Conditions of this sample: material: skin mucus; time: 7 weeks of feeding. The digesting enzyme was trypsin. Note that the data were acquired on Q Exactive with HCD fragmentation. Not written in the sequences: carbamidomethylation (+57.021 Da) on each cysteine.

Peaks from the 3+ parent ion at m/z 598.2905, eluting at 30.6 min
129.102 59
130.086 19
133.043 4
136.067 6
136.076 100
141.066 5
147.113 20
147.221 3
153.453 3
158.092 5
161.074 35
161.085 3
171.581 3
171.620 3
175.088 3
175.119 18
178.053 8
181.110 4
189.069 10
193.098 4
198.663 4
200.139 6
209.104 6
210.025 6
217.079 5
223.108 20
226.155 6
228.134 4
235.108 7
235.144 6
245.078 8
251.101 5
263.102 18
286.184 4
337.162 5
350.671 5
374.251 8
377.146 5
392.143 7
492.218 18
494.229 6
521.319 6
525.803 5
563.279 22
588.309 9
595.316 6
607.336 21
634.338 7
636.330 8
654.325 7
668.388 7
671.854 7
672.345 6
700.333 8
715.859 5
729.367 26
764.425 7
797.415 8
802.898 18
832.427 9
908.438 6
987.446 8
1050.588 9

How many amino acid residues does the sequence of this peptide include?
15 residues in total.

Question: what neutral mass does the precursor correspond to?
1791.850 Da, obtained as 3 × (m/z − 1.00728).

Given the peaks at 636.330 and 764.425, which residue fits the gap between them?
The gap comes to 128.095. The residue that fits is lysine (K), residue mass 128.095.

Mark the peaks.
129.10 → y1-H2O+
130.09 → y1-NH3+
136.08 → imm. Y
147.11 → y1+
161.07 → a2+
189.07 → b2+
235.11 → internal FD-CO
245.08 → internal DE
263.10 → internal FD
377.15 → internal NDF
392.14 → internal FDE
525.80 → y9++
607.34 → y10++
636.33 → y5+
671.85 → y11++
729.37 → y12++
764.43 → y6+
802.90 → y13++
1050.59 → y9+

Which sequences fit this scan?
GMFDEYGTKKNDFIK (confidence 99%)

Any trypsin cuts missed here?
The count is 2, after K9 and K10.

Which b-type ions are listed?
b2.